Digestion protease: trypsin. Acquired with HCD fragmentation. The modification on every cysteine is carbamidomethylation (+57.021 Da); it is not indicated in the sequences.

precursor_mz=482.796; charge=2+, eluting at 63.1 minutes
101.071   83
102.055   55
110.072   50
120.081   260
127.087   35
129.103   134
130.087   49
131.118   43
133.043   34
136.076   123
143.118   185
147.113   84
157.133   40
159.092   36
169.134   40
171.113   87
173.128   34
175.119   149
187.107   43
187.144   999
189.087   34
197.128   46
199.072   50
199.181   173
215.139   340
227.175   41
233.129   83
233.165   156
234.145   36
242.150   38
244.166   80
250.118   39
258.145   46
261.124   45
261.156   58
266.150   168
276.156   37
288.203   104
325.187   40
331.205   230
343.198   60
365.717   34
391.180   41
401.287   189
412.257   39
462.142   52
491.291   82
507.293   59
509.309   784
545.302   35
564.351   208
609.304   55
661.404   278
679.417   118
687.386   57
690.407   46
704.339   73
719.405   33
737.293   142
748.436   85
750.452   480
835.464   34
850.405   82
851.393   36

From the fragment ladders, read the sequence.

Precursor at m/z 482.796 and 2+, hence neutral mass 963.577 Da.

y series from the C-terminal end, starting value H2O + H+ (19.018):
y1 147.113: +128.095 = K
y2 244.166: +97.053 = P
y4 412.257: +168.091 = a gap that fits A + P (order open)
y5 509.309: +97.052 = P
y7 679.417: +170.108 = a gap that fits A + V, or G + L/I (order open)
y8 750.452: +71.035 = A
Delta mass, final y ion to intact peptide (MH+): 214.13 = a gap that fits L/I + T (order open)

b ions in order from the N-terminus, measured from a proton (1.007):
b2 215.139: +214.132 = a gap that fits L/I + T (order open)
b(n) 343.198: +128.059 = a gap that fits Q, or A + G (order open)

From b 343.198, y 679.417 and the neutral mass: 57.02 = G
From b 343.198, y 509.309 and the neutral mass: 113.08 = L/I

These steps get as far as [gap 214.132]AGLP[gap 168.091]PK, leaving the gaps open. Each L may be isoleucine.

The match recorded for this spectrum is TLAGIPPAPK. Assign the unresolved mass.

The gap of 214.132 is TL, calculated 214.132.
The gap of 168.091 is PA, calculated 168.090.
The peptide's calculated mass is 963.575 Da.

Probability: 99%
Assigned peaks:
ion	m/z
y(1)-H2O	129.103
y(1)-NH3	130.087
internal GI-CO	143.118
y(1)	147.113
internal GI	171.113
a(2)	187.144
b(2)-H2O	197.128
b(2)	215.139
internal LAG	242.150
y(2)	244.166
internal PPA	266.150
b(4)-H2O	325.187
b(4)	343.198
y(4)	412.257
y(5)	509.309
y(7)	679.417
y(8)	750.452